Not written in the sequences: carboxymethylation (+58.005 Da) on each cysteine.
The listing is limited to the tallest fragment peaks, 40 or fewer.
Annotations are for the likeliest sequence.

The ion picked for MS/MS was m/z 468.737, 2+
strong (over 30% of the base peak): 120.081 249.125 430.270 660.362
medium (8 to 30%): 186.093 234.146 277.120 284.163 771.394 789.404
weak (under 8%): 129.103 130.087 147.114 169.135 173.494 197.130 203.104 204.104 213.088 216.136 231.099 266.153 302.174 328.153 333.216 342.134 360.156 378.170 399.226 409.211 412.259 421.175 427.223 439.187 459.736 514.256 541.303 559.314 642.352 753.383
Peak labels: 147.114 (y1), 234.146 (y2), 333.216 (y3), 430.270 (y4), 559.314 (y5), 660.362 (y6), 789.404 (y7), 277.120 (b2), 378.170 (b3), 129.103 (y1-18), 130.087 (y1-17), 216.136 (y2-18), 412.259 (y4-18), 541.303 (y5-18), 642.352 (y6-18), 771.394 (y7-18), 360.156 (b3-18), 249.125 (a2), 459.736 (precursor-18^2), 169.135 (int(PV-28)), 197.130 (int(PV)), 203.104 (int(ET-28)), 213.088 (int(ET-18)), 231.099 (int(ET)), 266.153 (int(PVS-18)), 284.163 (int(PVS)), 328.153 (int(TEP)), 427.223 (int(TEPV)), 120.081 (immonium F)
Interpretation: FETEPVSK
Confidence: 0.99
PTMs: none
Monoisotopic mass: 935.4600 Da
Bond coverage: 7 of 7
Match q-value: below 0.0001
Protein: CD2-associated protein (CD2AP, Q9Y5K6)
Location: 437-444
Taxon: Homo sapiens
Neutral mass: 935.459 Da

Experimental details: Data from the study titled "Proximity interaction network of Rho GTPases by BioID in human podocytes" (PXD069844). Biological source: Homo sapiens. Conditions of this sample: material: immortalized podocytes, streptavidin pulldown; treatment: BioID bait Cdc42; genotype: wild type. Enzyme: trypsin. The instrument in this experiment was Orbitrap Fusion.